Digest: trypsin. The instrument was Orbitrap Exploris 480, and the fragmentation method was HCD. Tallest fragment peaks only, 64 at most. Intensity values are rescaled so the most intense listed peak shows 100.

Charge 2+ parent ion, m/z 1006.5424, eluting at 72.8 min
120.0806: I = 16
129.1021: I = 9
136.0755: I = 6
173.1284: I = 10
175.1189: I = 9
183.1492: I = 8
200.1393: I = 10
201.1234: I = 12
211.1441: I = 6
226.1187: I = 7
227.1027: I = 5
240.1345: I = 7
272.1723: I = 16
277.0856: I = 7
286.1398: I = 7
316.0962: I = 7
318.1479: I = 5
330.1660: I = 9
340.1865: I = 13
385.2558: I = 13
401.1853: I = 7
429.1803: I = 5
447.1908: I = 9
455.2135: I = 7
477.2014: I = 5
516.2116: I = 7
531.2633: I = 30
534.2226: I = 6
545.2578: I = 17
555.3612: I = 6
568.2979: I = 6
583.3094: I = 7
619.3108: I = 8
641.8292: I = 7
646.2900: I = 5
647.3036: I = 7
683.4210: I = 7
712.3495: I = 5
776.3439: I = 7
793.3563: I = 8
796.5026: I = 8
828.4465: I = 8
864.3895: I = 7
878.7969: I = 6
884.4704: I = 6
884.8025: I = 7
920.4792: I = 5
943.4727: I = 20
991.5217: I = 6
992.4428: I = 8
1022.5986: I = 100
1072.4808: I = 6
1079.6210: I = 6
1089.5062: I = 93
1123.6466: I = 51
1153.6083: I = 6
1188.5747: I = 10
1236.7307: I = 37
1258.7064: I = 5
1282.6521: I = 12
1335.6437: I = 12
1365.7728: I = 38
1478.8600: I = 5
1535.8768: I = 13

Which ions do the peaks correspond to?
y1+ +R 175.1189, y2+ +P 272.1723, y3+ +L 385.2558, y5+ +AV 555.3612, y6+ +Q 683.4210, y7+ +I 796.5026, y9+ +PE 1022.5986, y10+ +T 1123.6466, y11+ +L 1236.7307, y12+ +E 1365.7728, y13+ +L 1478.8600, y14+ +G 1535.8768, b2+ +SL 201.1234, b3+ +E 330.1660, b4+ +M[+15.9949] 477.2014, b5+ +G 534.2226, b6+ +L 647.3036, b7+ +E 776.3439, b5-H2O+ 516.2116, b6-CH4SO+ 583.3094, b7-CH4SO+ 712.3495, a2+ 173.1284, a6+ 619.3108, LP-CO internal 183.1492, LP internal 211.1441, PE internal 227.1027, EM[+15.9949] internal 277.0856, M[+15.9949]GL internal 318.1479, PEI internal 340.1865, LEM[+15.9949]G internal 447.1908

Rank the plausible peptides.
SLEM[+15.9949]GLELTPEIQAVLPR
Probability correct: 0.99
Likely also present: KQELTEVDPLEIDGIFVPGAAFDGQGNR, charge 3, m/z 1005.84; its peaks: y5+ 531.2633, y6+ 646.2900, y7+ 793.3563, b7+ 828.4465, y8+ 864.3895, b8+ 943.4727, y11+ 1089.5062, b10+ 1153.6083, y12+ 1188.5747, b11+ 1282.6521, y13+ 1335.6437